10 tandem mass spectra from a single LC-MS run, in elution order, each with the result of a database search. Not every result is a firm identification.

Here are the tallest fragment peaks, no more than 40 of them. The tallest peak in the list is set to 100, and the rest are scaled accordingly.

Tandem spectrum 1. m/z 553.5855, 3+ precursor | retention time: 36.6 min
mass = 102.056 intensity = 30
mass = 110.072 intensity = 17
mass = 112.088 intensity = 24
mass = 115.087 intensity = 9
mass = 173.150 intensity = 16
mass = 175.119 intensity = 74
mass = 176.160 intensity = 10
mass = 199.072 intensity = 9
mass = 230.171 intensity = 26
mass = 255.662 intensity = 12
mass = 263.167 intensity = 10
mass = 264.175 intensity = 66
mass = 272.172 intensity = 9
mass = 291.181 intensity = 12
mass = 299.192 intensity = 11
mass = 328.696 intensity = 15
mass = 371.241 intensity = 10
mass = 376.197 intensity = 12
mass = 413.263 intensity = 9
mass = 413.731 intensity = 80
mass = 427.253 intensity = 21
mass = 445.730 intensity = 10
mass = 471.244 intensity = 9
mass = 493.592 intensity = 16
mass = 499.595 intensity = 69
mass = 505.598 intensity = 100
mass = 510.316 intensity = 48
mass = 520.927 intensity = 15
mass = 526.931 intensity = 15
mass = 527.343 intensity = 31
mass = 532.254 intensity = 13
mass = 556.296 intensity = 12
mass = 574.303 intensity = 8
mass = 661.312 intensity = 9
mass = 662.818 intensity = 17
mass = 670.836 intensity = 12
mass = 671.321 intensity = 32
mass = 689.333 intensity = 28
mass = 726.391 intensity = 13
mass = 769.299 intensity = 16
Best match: [+229.1629]-S[+79.9663]QEDM[+15.9949]SEPVRR
Confidence: 0.99
Modifications: a TMT 6/10/11-plex tag on the N-terminus, phosphorylation on S1 and oxidation on M5
Calculated mass: 1657.7334 Da
Bonds covered: 4 of 10
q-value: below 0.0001
Fragment assignments: 102.056 -> Imm-E; 112.088 -> Imm-R-NH3; 175.119 -> y1; 230.171 -> tag ion; 255.662 -> y4-NH3²⁺; 264.175 -> y4²⁺; 328.696 -> y5²⁺; 413.263 -> y3-NH3; 413.731 -> y7-CH4SO²⁺; 427.253 -> b2-H3PO4; 445.730 -> y7²⁺; 510.316 -> y4-NH3; 520.927 -> parent-H3PO4³⁺; 527.343 -> y4; 532.254 -> parent-CH4SO³⁺; 556.296 -> b3-H3PO4; 671.321 -> b4-H3PO4; 726.391 -> y6-NH3; 769.299 -> b4

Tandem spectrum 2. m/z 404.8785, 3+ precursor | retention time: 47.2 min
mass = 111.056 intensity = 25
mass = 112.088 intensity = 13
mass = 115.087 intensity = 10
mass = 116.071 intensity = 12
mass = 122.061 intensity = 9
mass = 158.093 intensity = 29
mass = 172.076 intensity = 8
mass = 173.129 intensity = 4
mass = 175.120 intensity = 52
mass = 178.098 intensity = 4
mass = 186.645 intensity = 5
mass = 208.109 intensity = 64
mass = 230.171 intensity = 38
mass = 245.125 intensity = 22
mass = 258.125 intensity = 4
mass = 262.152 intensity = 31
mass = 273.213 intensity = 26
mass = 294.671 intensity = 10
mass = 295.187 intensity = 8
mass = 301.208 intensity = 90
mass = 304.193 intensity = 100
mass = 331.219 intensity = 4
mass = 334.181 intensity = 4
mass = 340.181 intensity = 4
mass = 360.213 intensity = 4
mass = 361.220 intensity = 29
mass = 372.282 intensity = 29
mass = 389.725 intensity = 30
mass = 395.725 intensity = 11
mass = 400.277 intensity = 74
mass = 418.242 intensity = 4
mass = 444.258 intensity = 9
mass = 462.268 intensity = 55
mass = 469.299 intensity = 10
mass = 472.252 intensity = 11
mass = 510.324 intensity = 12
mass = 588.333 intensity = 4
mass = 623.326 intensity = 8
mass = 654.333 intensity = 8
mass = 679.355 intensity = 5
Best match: [+229.1629]-AVSS[+79.9663]PTVSR
Confidence: 0.70
Other candidates: [+229.1629]-AVS[+79.9663]SPTVSR 0.25
Fragment assignments for the leading candidate: 112.088 -> Imm-R-NH3; 158.093 -> y1-NH3; 175.120 -> y1; 230.171 -> tag ion; 245.125 -> y2-NH3; 262.152 -> y2; 273.213 -> a1; 301.208 -> b1; 361.220 -> y3; 372.282 -> a2; 400.277 -> b2; 444.258 -> y4-H2O; 462.268 -> y4; 469.299 -> b3-H2O

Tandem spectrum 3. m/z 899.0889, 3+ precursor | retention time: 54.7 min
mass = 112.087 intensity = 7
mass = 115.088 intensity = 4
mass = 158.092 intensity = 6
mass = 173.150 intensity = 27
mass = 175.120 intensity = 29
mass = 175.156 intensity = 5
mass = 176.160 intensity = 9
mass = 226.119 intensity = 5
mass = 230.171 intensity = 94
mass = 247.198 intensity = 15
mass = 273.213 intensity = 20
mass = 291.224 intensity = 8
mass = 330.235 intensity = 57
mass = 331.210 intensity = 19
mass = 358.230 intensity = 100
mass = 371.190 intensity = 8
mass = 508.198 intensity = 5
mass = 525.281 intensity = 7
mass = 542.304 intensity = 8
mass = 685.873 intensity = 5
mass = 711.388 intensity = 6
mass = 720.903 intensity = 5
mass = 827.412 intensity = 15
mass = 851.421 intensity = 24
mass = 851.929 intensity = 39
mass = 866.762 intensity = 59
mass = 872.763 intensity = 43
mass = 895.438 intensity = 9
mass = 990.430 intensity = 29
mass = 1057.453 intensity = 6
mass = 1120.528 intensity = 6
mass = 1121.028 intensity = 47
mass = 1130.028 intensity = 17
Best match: [+229.1629]-QPGAEDS[+79.9663]PAK[+229.1629]ADC[+57.0215]C[+57.0215]GAPNGVR
Confidence: 0.90
Modifications: a TMT 6/10/11-plex tag on the N-terminus, phosphorylation on S7, a TMT 6/10/11-plex tag on K10, carbamidomethylation on C13 and carbamidomethylation on C14
Calculated mass: 2694.2297 Da
Bonds covered: 7 of 20
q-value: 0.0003
Fragment assignments: 112.087 -> Imm-R-NH3; 158.092 -> y1-NH3; 175.120 -> y1; 226.119 -> int. PGA; 230.171 -> tag ion; 330.235 -> a1; 331.210 -> y3; 358.230 -> b1; 525.281 -> y5-NH3; 542.304 -> y5; 827.412 -> b6; 851.421 -> y14²⁺; 851.929 -> y14²⁺ isotope; 990.430 -> y9; 1120.528 -> y20-H3PO4²⁺

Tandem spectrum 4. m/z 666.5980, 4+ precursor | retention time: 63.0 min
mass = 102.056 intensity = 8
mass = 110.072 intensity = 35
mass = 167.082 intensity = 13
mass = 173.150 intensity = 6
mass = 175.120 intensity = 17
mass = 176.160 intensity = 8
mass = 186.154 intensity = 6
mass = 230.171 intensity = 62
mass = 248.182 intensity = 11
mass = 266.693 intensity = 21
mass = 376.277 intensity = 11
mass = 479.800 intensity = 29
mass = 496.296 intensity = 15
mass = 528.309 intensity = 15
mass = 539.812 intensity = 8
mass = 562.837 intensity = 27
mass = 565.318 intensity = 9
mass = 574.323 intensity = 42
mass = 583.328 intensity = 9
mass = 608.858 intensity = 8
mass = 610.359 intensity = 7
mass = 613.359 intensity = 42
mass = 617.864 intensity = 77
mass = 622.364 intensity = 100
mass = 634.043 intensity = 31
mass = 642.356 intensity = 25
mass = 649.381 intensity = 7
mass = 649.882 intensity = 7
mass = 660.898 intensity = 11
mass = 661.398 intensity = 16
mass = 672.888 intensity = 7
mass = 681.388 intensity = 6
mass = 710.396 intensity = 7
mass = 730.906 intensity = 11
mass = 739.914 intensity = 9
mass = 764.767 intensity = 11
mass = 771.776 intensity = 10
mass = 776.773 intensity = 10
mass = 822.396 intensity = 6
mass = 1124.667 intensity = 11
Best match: [+229.1629]-TSSK[+229.1629]ESS[+79.9663]PVPS[+79.9663]PTLDRK[+229.1629]
Confidence: 0.85
Other candidates: anything else 0.15
Modifications: a TMT 6/10/11-plex tag on the N-terminus, a TMT 6/10/11-plex tag on K4, phosphorylation on S7, phosphorylation on S11 and a TMT 6/10/11-plex tag on K17
Calculated mass: 2662.3589 Da
Bonds covered: 5 of 16
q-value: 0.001
Fragment assignments: 102.056 -> Imm-E; 230.171 -> tag ion; 266.693 -> y2²⁺; 376.277 -> y1; 479.800 -> y6²⁺; 496.296 -> b5²⁺; 539.812 -> b6²⁺; 562.837 -> y8-H3PO4²⁺; 574.323 -> b7-H3PO4²⁺; 660.898 -> y10-H3PO4²⁺; 661.398 -> y10-H3PO4²⁺ isotope; 1124.667 -> y8-H3PO4

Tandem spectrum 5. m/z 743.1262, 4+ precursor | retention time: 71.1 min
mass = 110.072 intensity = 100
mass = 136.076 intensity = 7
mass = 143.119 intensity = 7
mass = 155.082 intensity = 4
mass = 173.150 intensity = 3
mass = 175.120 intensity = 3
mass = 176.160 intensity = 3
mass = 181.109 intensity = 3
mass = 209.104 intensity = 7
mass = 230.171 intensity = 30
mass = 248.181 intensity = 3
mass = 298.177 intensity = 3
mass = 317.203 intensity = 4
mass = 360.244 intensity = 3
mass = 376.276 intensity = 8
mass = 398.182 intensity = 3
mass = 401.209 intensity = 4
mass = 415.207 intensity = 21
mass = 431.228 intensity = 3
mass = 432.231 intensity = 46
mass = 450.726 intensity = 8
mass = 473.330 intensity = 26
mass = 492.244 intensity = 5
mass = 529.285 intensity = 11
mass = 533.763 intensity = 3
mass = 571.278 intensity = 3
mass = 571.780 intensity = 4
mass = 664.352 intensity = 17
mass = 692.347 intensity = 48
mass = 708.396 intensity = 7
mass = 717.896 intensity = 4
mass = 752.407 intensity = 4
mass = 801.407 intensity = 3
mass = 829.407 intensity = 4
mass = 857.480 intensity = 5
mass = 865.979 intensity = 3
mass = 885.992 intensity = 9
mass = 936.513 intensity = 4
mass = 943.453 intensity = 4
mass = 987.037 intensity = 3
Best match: [+229.1629]-SDPYHAT[+79.9663]TGPLSPSK[+229.1629]DC[+57.0215]GSPK[+229.1629]
Confidence: 0.80
Other candidates: [+229.1629]-SDPYHATTGPLSPSK[+229.1629]DC[+57.0215]GS[+79.9663]PK[+229.1629] 0.10
Fragment assignments for the leading candidate: 110.072 -> Imm-H; 136.076 -> Imm-Y; 155.082 -> int. GP; 181.109 -> int. HA-CO; 209.104 -> int. HA; 230.171 -> tag ion; 298.177 -> int. PLS; 317.203 -> b1; 376.276 -> y1; 398.182 -> int. PYH; 415.207 -> b5²⁺; 432.231 -> b2; 450.726 -> b6²⁺; 473.330 -> y2; 492.244 -> b7-H3PO4²⁺; 529.285 -> b3; 571.278 -> b9-H3PO4²⁺; 571.780 -> b9-H3PO4²⁺ isotope; 664.352 -> a4; 692.347 -> b4; 708.396 -> y9-H2O²⁺; 801.407 -> a5; 829.407 -> b5; 865.979 -> y12²⁺

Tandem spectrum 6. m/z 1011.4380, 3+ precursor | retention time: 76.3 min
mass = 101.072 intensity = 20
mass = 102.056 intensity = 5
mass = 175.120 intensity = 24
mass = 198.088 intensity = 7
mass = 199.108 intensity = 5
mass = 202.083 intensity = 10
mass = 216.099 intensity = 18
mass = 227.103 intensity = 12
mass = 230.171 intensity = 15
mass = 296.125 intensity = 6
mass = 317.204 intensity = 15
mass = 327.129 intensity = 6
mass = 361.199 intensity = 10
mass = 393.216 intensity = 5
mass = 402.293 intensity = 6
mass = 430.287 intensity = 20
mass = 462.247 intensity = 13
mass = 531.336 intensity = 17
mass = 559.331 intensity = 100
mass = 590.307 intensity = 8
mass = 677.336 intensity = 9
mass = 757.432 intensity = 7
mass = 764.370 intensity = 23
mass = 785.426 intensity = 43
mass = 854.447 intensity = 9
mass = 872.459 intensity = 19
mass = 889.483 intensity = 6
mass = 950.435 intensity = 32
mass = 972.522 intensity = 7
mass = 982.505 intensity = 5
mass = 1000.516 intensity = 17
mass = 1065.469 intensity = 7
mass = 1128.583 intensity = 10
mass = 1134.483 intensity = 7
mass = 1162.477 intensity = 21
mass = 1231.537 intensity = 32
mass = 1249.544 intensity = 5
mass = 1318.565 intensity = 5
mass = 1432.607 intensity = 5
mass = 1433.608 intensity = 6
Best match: [+229.1629]-SLEPESQQSSAENS[+79.9663]PSDGESSQTWR
Confidence: 0.55
Other candidates: [+229.1629]-SLEPESQQSSAENSPS[+79.9663]DGESSQTWR 0.40
Fragment assignments for the leading candidate: 101.072 -> Imm-Q; 102.056 -> Imm-E; 175.120 -> y1; 198.088 -> int. SQ-H2O; 199.108 -> int. EP-CO; 216.099 -> int. SQ; 227.103 -> int. EP; 230.171 -> tag ion; 317.204 -> b1; 361.199 -> y2; 402.293 -> a2; 430.287 -> b2; 462.247 -> y3; 531.336 -> a3; 559.331 -> b3; 590.307 -> y4; 677.336 -> y5; 757.432 -> a5; 764.370 -> y6; 785.426 -> b5; 854.447 -> b6-H2O; 872.459 -> b6; 950.435 -> y8; 972.522 -> a7; 982.505 -> b7-H2O; 1000.516 -> b7; 1065.469 -> y9; 1128.583 -> b8; 1134.483 -> y10-H2O; 1231.537 -> y11-H2O; 1249.544 -> y11; 1318.565 -> y12-H3PO4; 1432.607 -> y13-H3PO4; 1433.608 -> y13-H3PO4 isotope

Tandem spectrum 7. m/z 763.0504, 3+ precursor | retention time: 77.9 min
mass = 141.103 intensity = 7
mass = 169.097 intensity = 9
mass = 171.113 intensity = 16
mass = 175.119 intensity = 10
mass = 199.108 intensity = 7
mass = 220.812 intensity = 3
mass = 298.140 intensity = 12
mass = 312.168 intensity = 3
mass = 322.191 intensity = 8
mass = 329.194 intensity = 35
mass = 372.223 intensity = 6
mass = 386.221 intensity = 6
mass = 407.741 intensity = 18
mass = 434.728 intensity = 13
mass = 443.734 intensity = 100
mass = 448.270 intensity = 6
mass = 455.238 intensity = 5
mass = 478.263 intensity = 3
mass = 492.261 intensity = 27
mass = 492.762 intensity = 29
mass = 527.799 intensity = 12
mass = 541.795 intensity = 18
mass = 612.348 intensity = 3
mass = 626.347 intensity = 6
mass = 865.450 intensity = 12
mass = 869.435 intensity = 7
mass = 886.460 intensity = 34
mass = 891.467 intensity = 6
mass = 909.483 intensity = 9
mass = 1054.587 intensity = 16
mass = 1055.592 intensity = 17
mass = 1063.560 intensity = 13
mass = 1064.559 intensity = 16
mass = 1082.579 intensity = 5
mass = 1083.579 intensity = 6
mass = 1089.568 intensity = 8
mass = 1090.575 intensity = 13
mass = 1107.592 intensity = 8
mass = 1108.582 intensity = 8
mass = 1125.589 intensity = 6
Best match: [+229.1629]-RAGEQDPVPTPAELTS[+79.9663]PGR
Confidence: 0.85
Other candidates: [+229.1629]-RAGEQDPVPTPAELT[+79.9663]SPGR 0.10
Modifications: a TMT 6/10/11-plex tag on the N-terminus and phosphorylation on S16
Calculated mass: 2286.1208 Da
Bonds covered: 7 of 18
Fragment assignments for the leading candidate: 141.103 -> int. PA-CO; 169.097 -> int. PA; 171.113 -> int. PT-CO; 175.119 -> y1; 199.108 -> int. PT; 298.140 -> int. PAE; 312.168 -> y3-NH3; 322.191 -> b4²⁺; 329.194 -> y3; 386.221 -> b5²⁺; 434.728 -> b6-H2O²⁺; 443.734 -> b6²⁺; 492.261 -> b7²⁺; 492.762 -> b7²⁺ isotope; 541.795 -> b8²⁺; 612.348 -> y6-H3PO4; 626.347 -> b4-NH3; 869.435 -> b6-NH3; 886.460 -> b6; 909.483 -> y9-H3PO4; 1054.587 -> a8; 1055.592 -> a8 isotope; 1082.579 -> b8; 1083.579 -> b8 isotope; 1107.592 -> y11-H3PO4

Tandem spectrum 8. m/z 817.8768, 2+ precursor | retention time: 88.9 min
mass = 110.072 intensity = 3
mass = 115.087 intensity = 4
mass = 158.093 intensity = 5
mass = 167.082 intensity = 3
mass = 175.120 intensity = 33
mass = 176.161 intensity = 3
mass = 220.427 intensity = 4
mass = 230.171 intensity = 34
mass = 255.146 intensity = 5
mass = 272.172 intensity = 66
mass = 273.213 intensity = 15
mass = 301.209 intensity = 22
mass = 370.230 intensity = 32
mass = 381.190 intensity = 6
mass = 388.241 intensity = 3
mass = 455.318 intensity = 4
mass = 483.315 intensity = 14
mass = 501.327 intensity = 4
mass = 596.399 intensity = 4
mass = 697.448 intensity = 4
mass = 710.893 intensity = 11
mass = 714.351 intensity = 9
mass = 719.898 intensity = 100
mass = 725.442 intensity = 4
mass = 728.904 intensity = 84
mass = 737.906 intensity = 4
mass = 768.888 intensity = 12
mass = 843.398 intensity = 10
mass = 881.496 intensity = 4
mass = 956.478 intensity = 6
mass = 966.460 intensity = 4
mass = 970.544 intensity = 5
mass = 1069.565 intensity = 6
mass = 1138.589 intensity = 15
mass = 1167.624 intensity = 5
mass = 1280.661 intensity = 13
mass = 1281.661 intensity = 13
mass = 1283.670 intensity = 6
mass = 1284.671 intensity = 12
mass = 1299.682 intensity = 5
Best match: [+229.1629]-AS[+79.9663]LLESSAAGS[+79.9663]PR
Confidence: 0.98
Modifications: a TMT 6/10/11-plex tag on the N-terminus, phosphorylation on S2 and phosphorylation on S11
Calculated mass: 1633.7317 Da
Bonds covered: 3 of 12
Fragment assignments: 158.093 -> y1-NH3; 175.120 -> y1; 230.171 -> tag ion; 255.146 -> y2-NH3; 272.172 -> y2; 273.213 -> a1; 301.209 -> b1; 370.230 -> b2-H3PO4; 483.315 -> b3-H3PO4; 596.399 -> b4-H3PO4; 714.351 -> y8-H3PO4; 725.442 -> b5-H3PO4; 768.888 -> parent-H3PO4²⁺; 843.398 -> y9-H3PO4; 956.478 -> y10-H3PO4; 970.544 -> b8-H3PO4; 1069.565 -> y11-H3PO4

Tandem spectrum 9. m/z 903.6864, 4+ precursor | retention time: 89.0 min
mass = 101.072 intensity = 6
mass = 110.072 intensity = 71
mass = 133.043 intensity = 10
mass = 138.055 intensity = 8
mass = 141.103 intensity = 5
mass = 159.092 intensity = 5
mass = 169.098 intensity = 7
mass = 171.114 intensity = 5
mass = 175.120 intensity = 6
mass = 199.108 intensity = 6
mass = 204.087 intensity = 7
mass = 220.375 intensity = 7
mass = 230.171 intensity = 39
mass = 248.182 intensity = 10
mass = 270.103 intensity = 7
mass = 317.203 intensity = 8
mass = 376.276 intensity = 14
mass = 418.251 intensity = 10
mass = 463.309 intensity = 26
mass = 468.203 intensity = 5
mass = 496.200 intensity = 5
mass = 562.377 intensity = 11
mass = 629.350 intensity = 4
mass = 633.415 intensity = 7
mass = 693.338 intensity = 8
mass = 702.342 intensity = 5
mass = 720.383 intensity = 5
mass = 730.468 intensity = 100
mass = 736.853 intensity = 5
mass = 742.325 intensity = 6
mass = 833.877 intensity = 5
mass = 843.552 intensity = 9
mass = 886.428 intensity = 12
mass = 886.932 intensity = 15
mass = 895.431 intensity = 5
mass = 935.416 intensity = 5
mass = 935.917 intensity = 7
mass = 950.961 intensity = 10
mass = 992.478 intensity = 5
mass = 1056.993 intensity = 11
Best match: [+229.1629]-STPS[+79.9663]WQRSEDSLADQM[+15.9949]EPTC[+57.0215]HLPAVSK[+229.1629]
Confidence: 0.55
Other candidates: [+229.1629]-STPSWQRS[+79.9663]EDSLADQM[+15.9949]EPTC[+57.0215]HLPAVSK[+229.1629] 0.20; [+229.1629]-ST[+79.9663]PSWQRSEDSLADQM[+15.9949]EPTC[+57.0215]HLPAVSK[+229.1629] 0.10; anything else 0.15
Fragment assignments for the leading candidate: 101.072 -> Imm-Q; 110.072 -> Imm-H; 133.043 -> Imm-C(cam); 141.103 -> int. PA-CO; 159.092 -> Imm-W; 169.098 -> int. PA; 171.114 -> int. AV; 199.108 -> int. TP; 230.171 -> tag ion; 317.203 -> b1; 376.276 -> y1; 418.251 -> b2; 463.309 -> y2; 496.200 -> int. PTC[+57.0215]H; 562.377 -> y3; 633.415 -> y4; 693.338 -> b10-H3PO4²⁺; 730.468 -> y5; 736.853 -> b11-H3PO4²⁺; 742.325 -> b10²⁺; 833.877 -> b12-NH3²⁺; 843.552 -> y6; 886.428 -> b14-H3PO4²⁺; 886.932 -> b14-H3PO4²⁺ isotope; 935.416 -> b14²⁺; 935.917 -> b14²⁺ isotope

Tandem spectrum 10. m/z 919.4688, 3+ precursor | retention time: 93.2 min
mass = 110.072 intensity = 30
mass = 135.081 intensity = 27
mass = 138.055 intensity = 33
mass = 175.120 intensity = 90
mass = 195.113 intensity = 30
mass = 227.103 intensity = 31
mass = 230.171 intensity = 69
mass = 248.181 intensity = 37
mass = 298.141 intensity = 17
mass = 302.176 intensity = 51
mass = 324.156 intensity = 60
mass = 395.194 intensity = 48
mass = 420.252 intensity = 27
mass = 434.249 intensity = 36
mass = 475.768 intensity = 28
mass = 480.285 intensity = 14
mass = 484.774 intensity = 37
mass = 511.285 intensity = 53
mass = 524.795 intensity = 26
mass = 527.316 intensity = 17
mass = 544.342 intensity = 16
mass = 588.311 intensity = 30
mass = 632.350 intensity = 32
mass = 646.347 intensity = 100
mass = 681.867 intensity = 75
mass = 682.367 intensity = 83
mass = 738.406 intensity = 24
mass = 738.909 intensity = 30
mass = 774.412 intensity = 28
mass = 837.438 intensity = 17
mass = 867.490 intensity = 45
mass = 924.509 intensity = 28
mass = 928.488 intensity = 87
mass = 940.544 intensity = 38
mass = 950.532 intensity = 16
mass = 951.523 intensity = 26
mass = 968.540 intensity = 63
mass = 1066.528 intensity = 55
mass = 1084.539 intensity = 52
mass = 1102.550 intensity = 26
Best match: [+229.1629]-RGTPPETPPEALVSS[+79.9663]PGSVVQADR
Confidence: 0.80
Other candidates: [+229.1629]-RGTPPETPPEALVS[+79.9663]SPGSVVQADR 0.10
Fragment assignments for the leading candidate: 175.120 -> y1; 195.113 -> int. PP; 227.103 -> int. PE; 230.171 -> tag ion; 298.141 -> int. PEA; 324.156 -> int. PPE; 395.194 -> int. PPEA; 434.249 -> b6²⁺; 475.768 -> b7-H2O²⁺; 484.774 -> b7²⁺; 527.316 -> b3-NH3; 544.342 -> b3; 588.311 -> y5; 646.347 -> b10²⁺; 681.867 -> b11²⁺; 682.367 -> b11²⁺ isotope; 738.406 -> b12²⁺; 738.909 -> b12²⁺ isotope; 774.412 -> y7; 867.490 -> b6; 928.488 -> y9; 940.544 -> a7; 950.532 -> b7-H2O; 968.540 -> b7; 1084.539 -> y11-H3PO4

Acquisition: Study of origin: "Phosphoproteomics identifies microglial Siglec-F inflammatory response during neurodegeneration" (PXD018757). This sample is of Mus musculus origin. Digestion protease: trypsin. How were the ions fragmented? By HCD.